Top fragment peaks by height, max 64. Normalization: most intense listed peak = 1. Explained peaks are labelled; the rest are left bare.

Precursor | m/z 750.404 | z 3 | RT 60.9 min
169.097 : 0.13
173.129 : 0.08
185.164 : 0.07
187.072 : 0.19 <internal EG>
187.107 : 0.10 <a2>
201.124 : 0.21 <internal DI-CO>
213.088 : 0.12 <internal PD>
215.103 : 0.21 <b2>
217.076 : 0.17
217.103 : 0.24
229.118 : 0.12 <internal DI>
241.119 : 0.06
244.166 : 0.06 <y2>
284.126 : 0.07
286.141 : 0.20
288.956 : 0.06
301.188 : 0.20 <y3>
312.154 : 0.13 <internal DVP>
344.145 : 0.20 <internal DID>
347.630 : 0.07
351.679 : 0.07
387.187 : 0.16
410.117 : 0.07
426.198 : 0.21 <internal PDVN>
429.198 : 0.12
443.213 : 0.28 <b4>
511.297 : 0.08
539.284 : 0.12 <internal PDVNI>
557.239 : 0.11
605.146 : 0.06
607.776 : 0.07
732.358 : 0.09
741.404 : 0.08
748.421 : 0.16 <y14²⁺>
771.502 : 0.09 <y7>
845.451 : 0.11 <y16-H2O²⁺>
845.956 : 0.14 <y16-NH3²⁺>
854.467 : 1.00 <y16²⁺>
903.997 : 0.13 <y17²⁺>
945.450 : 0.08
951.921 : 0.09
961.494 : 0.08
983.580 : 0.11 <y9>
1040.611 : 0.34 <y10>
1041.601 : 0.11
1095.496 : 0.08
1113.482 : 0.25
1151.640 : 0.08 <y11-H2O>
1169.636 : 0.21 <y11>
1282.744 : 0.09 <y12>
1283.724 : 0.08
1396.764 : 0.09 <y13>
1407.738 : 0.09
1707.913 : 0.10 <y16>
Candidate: VDIDVPDVNIEGPDTKLKGPK
Probability correct: 0.99
Modified residues: none
Calculated monoisotopic mass: 2248.1951 Da
Bonds covered: 12 of 20
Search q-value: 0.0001
Organism: Mus musculus
Precursor neutral mass: 2248.190 Da
Order taken from the database: V1-D2, I3-D4, P6-D7, P13-D14, T15-K18, P20-K21

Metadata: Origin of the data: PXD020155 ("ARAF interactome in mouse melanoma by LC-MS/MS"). Material from Mus musculus was analysed. Recorded for this sample: strain: NRAS-mutated mouse melanoma cells; material: cultured melanoma cells; medium: HAM F-12 with 10% fetal bovine serum; extract: anti-ARAF immunoprecipitation, on-bead tryptic digest. Digestion enzyme: trypsin. The measurements used Q Exactive HF-X as the mass spectrometer and HCD for fragmentation.